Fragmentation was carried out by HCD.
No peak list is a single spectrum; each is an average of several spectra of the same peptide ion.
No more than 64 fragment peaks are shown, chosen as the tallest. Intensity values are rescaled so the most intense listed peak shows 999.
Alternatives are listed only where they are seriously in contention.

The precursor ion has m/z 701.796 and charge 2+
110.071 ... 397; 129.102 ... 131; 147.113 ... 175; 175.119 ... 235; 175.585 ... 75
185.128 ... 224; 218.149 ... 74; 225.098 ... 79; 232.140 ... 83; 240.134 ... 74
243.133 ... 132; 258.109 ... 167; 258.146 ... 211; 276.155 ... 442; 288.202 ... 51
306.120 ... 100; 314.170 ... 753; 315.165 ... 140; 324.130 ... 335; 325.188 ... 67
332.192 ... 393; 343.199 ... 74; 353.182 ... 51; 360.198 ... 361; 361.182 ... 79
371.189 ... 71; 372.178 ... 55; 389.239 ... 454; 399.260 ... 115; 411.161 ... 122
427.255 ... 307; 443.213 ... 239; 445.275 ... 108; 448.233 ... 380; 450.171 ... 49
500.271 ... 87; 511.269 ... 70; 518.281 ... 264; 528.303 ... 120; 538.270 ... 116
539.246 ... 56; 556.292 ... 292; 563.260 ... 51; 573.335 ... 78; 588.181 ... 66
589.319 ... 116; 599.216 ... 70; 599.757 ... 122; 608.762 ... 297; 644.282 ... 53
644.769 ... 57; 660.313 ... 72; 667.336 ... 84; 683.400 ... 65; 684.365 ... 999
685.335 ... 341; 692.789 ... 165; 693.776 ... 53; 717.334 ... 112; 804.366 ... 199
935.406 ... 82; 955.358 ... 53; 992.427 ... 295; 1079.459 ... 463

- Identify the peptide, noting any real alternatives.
  1) DAHSGMSGPN(+0.98)AAMR (confidence 99%)

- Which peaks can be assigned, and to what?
  * 110.071 = imm H
* 175.119 = y1
* 258.109 = internal-N(+0.98)AA
* 306.120 = b3-18
* 324.130 = b3
* 411.161 = b4
* 448.233 = y4
* 450.171 = b5-18
* 563.260 = y5
* 599.757 = y12-18(2+)
* 608.762 = y12(2+)
* 644.282 = y13(2+)
* 660.313 = y6
* 692.789 = p-18(2+)
* 717.334 = y7
* 804.366 = y8
* 935.406 = y9
* 955.358 = b10
* 992.427 = y10
* 1079.459 = y11

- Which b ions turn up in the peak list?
  b3, b4 and b10.

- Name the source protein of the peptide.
  L-lactate dehydrogenase (lldD, P33232), residues 167 to 180.

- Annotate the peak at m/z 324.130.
  It is b3 at m/z 324.130: the first 3 residues (DAH), charge 1+.

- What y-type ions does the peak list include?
  y1, y4, y5, y6, y7, y8, y9, y10, y11, y12 and y13.